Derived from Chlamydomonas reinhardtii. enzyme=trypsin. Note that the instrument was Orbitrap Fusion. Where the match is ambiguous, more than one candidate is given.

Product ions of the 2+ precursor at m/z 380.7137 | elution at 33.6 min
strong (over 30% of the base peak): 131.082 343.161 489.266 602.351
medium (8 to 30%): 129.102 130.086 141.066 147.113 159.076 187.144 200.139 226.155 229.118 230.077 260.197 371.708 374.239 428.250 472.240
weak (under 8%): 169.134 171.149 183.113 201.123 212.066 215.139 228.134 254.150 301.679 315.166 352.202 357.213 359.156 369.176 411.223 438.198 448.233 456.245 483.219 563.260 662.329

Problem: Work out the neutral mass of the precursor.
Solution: A neutral mass of 759.413 Da follows from (m/z − 1.00728) × 2.

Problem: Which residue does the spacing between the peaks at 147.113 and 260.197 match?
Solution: The gap comes to 113.084. The residue that fits is leucine or isoleucine (L/I), residue mass 113.084.

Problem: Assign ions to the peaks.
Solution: y1 +K = 147.113 | y2 +I = 260.197 | y3 +N = 374.239 | y4 +D = 489.266 | y5 +L = 602.351 | y5++ = 301.679 | y6++ +T = 352.202 | b2 +GT = 159.076 | y1-H2O = 129.102 | y1-NH3 = 130.086 | y3-NH3 = 357.213 | y4-NH3 = 472.240 | b2-H2O = 141.066 | b3-H2O = 254.150 | b4-H2O = 369.176 | b5-H2O = 483.219 | a2 = 131.082 | p-H2O++ = 371.708 | internal TL-CO = 187.144 | internal NI-CO = 200.139 | internal LD-CO = 201.123 | internal TL = 215.139 | internal NI = 228.134 | internal LD = 229.118 | internal DN = 230.077 | internal LDN = 343.161 | internal LDNI = 456.245

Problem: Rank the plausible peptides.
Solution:
- GTLDNIK: 0.99

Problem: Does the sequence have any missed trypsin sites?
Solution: There are none.